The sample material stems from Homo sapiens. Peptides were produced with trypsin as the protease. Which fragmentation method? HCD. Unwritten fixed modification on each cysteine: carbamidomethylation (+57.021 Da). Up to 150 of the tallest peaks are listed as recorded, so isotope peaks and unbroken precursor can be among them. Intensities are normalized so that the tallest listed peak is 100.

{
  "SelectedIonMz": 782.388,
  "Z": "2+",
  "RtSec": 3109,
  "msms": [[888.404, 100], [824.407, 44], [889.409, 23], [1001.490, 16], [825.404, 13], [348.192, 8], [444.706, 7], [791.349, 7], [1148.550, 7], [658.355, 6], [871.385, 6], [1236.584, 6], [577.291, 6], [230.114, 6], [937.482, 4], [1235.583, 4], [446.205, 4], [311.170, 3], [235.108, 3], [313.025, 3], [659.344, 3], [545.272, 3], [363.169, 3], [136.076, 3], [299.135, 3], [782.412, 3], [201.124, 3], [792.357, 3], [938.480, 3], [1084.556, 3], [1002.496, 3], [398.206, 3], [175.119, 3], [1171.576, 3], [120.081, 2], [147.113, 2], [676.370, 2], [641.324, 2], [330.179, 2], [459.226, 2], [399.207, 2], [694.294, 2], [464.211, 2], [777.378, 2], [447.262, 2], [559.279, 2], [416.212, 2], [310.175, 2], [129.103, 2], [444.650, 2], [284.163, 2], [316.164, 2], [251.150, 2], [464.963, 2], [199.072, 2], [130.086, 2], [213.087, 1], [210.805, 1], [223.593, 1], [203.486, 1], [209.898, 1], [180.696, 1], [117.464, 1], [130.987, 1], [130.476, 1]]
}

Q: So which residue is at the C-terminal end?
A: Arginine, i.e. R.

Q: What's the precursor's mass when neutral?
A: (m/z − 1.00728) × 2 = 1562.761 Da.

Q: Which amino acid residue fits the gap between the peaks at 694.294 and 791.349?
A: A residue mass of 97.053, that of proline (P), matches the observed gap of 97.055.

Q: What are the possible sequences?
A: VTQSFLPPGWEM(ox)R (confidence 99%)

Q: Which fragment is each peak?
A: 888.404 -> y7 | 824.407 -> y7-CH4SO | 889.409 -> y7 iso1 | 1001.490 -> y8 | 825.404 -> y7-CH4SO iso1 | 348.192 -> SFL internal | 444.706 -> y7++ | 791.349 -> y6 | 1148.550 -> y9 | 658.355 -> b6-H2O | 871.385 -> y7-NH3 | 230.114 -> TQ internal | 1235.583 -> y10 | 311.170 -> b3-H2O | 235.108 -> SF internal | 659.344 -> b6-NH3 | 545.272 -> b5-H2O | 363.169 -> QSF internal | 201.124 -> b2 | 792.357 -> y6 iso1 | 1084.556 -> y9-CH4SO | 1002.496 -> y8 iso1 | 398.206 -> b4-H2O | 175.119 -> y1 | 120.081 -> immonium F | 676.370 -> b6 | 330.179 -> SFL-H2O internal | 694.294 -> y5 | 464.211 -> TQSF internal | 416.212 -> b4

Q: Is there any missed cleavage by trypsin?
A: Zero missed sites.

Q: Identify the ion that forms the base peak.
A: For m/z 888.404, the assignment is y7: the last 7 residues (PPGWEMR), charge 1+.